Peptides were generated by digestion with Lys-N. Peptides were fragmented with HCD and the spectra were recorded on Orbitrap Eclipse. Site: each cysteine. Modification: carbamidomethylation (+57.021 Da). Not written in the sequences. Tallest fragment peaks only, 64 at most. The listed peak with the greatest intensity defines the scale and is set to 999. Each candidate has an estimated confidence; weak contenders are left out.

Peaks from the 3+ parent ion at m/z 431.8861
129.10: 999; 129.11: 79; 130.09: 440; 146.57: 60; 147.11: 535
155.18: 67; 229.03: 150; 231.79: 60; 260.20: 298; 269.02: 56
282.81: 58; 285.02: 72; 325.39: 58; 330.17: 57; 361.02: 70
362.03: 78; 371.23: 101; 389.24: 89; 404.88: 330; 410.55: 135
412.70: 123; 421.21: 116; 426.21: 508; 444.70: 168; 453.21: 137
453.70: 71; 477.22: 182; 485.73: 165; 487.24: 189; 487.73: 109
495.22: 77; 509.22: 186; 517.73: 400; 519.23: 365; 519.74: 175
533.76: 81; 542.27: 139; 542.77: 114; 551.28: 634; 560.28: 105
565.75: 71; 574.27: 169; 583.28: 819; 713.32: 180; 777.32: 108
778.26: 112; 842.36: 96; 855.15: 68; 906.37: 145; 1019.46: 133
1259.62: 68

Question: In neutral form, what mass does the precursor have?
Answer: Take the m/z, subtract 1.00728, multiply what remains by 3, and you get 1292.636 Da.

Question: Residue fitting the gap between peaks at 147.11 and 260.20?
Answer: The difference is 113.09, which corresponds to leucine or isoleucine (L/I), residue mass 113.08.

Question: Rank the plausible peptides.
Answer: KKDRDM[Oxidation]DELK
Confidence: firm
Close rivals: -

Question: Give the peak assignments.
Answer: 129.10 -> b2²⁺, 129.11 -> imm. R, 130.09 -> y1-NH3, 147.11 -> y1, 260.20 -> y2, 371.23 -> y3-H2O, 410.55 -> precursor-CH4SO³⁺, 426.21 -> precursor-NH3³⁺, 444.70 -> b7-NH3²⁺, 453.21 -> b7²⁺, 487.24 -> y4-NH3, 509.22 -> b8-NH3²⁺, 517.73 -> b8²⁺, 519.23 -> y8²⁺, 551.28 -> y9-CH4SO²⁺, 574.27 -> b9²⁺, 583.28 -> y9²⁺, 1019.46 -> y8-H2O

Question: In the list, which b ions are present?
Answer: b2, b7, b8 and b9.